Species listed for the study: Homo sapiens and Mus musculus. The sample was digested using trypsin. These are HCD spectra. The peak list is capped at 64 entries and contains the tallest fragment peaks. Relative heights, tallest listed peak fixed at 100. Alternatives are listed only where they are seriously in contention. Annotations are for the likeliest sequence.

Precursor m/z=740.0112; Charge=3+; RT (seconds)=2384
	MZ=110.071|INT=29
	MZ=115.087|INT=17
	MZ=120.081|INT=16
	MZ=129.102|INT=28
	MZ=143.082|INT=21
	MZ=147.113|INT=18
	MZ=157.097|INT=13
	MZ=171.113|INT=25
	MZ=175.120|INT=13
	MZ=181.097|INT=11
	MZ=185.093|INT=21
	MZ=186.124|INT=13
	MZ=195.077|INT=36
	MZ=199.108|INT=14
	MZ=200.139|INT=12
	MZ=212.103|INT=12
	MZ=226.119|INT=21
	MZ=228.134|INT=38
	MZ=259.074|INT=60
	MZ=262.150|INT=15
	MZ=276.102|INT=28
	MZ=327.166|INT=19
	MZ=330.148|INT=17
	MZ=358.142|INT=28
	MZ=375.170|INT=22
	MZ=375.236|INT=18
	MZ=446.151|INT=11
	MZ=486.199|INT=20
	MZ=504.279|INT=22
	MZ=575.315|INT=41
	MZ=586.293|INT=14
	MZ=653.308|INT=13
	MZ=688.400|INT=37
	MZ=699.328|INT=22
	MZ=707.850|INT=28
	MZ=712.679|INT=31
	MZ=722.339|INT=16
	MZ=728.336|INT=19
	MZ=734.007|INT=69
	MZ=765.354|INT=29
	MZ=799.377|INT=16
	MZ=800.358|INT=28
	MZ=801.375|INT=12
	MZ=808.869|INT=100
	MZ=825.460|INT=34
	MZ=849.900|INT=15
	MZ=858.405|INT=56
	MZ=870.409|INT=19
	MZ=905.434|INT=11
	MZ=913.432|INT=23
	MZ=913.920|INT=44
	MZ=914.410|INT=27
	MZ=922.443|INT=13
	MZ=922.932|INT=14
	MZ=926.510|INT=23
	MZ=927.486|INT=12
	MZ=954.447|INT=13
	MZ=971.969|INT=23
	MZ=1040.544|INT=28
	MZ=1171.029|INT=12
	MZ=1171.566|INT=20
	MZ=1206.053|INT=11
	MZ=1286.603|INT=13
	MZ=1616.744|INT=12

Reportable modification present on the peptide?
Yes - oxidation on M2.

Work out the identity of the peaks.
175.120 = y1 +R | 262.150 = y2 +S | 375.236 = y3 +I | 504.279 = y4 +E | 575.315 = y5 +A | 688.400 = y6 +L | 825.460 = y7 +H | 926.510 = y8 +T | 1040.544 = y9 +N | 586.293 = y10^2+ +M | 1286.603 = y11 +D | 707.850 = y12^2+ +Q | 765.354 = y13^2+ +D | 1616.744 = y14 +S | 808.869 = y14^2+ | 858.405 = y15^2+ +V | 922.443 = y16^2+ +Q | 971.969 = y17^2+ +V | 276.102 = b2 +QM[Oxidation] | 375.170 = b3 +V | 699.328 = y12-NH3^2+ | 800.358 = y14-NH3^2+ | 849.900 = y15-NH3^2+ | 913.432 = y16-H2O^2+ | 913.920 = y16-NH3^2+ | 212.103 = b2-CH4SO | 259.074 = b2-NH3 | 358.142 = b3-NH3 | 486.199 = b4-NH3 | 914.410 = b8-H2O | 734.007 = p-H2O^3+ | 200.139 = int(VQ-CO) | 228.134 = int(VQ) | 446.151 = int(SDQD) | 110.071 = imm. H

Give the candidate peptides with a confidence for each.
{"QM[Oxidation]VQVSDQDMNTHLAEISR": "almost certain, 99%"}

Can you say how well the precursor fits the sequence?
With a calculated m/z of 740.0124, the error comes to -1.6 ppm.

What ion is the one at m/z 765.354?
The ion observed at m/z 765.354 is y13^2+. It represents the last 13 residues (DQDMNTHLAEISR), charge 2+.

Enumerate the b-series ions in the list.
b2 and b3.

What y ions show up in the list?
y1, y2, y3, y4, y5, y6, y7, y8, y9, y10, y11, y12, y13, y14, y15, y16 and y17.